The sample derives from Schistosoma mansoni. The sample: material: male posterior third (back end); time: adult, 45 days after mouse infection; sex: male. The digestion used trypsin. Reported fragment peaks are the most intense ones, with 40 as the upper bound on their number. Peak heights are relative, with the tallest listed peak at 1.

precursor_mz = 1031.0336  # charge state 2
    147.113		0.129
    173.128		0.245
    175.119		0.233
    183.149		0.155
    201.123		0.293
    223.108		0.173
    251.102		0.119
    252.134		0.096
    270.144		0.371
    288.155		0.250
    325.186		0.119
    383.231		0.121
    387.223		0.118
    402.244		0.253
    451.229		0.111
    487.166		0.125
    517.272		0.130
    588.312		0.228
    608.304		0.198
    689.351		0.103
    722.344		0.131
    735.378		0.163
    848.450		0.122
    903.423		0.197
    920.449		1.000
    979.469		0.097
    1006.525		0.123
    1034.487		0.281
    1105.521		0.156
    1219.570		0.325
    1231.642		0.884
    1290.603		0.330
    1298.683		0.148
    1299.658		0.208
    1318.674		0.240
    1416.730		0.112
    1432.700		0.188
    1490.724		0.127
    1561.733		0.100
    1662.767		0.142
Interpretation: ISSLVASLANANPTNGEQFK, firm
PTMs: none | Chemical formula: C89H145N25O31 | Calculated monoisotopic mass: 2060.0538 Da | Intensity explained: 49% | Backbone bonds with an ion: 11 of 19 | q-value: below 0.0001 | Protein match: Translocon-associated protein subunit alpha (c7393_g1_i1, A0A146MID7) | Location: 81-100 | Species: Schistosoma mansoni | Measured neutral mass: 2060.053 Da | Stretches of unproven order: I1-S2, L4-A6, S7-L8, P13-T14, G16-F19
Labelled peaks:
ion	m/z
y8	920.449
b3-H2O	270.144
y12	1290.603
y11	1219.570
b2	201.123
y9	1034.487
b3	288.155
a2	173.128
y5	608.304
y8-NH3	903.423
y10	1105.521
y6	722.344
y1	147.113
y14	1490.724
b4-H2O	383.231
int(SSLV)	387.223